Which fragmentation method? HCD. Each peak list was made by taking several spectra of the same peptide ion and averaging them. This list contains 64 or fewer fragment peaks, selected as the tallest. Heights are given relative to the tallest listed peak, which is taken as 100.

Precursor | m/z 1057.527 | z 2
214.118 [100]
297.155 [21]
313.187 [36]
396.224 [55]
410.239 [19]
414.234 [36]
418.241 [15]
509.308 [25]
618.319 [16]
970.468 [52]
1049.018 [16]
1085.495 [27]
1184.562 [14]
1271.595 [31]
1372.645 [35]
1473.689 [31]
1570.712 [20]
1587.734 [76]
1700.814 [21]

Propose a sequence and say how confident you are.
VNVTINTTSVDTNHAERDK
Probability correct: 0.99

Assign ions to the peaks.
214.118: b2, 313.187: b3, 396.224: b4-18, 414.234: b4, 418.241: y3, 509.308: b5-18, 618.319: y5, 970.468: y8, 1049.018: p-17^2, 1085.495: y9, 1184.562: y10, 1271.595: y11, 1372.645: y12, 1473.689: y13, 1570.712: y14-17, 1587.734: y14, 1700.814: y15